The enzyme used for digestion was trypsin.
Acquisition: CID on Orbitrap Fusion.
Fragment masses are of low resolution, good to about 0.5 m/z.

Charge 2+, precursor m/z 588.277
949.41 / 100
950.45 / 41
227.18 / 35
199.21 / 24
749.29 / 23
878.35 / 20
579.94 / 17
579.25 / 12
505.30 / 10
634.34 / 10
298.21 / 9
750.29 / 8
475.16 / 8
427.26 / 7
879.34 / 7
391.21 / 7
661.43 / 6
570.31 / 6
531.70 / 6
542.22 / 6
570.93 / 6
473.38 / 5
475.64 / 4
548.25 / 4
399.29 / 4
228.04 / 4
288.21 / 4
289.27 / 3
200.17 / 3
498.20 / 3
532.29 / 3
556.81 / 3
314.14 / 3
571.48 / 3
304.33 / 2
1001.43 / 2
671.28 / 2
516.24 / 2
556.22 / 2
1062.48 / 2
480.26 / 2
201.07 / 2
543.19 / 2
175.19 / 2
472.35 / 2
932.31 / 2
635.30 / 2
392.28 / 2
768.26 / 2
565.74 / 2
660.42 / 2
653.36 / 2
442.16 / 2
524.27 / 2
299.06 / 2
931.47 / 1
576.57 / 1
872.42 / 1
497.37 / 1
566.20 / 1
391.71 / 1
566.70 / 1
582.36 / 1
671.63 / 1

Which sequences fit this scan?
  LLAEDENSER 99%

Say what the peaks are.
949.41,y8
950.45,y8 13C
227.18,b2
199.21,a2
749.29,y6
878.35,y7
579.25,precursor-H2O^2
505.30,y4
634.34,y5
298.21,b3
750.29,y6 13C
475.16,y8^2
427.26,b4
879.34,y7 13C
391.21,y3
531.70,y9^2
542.22,b5
399.29,a4
1001.43,b9
671.28,b6
1062.48,y9
543.19,b5 13C
635.30,y5 13C
653.36,b6-H2O
872.42,b8

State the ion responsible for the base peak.
m/z 949.41: y8, the last 8 residues (AEDENSER), charge 1+.

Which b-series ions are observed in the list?
b2, b3, b4, b5, b6, b8 and b9.

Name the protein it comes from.
Uncharacterized protein (AB1Y20_002556, A0AB34JC54), residues 297 to 306.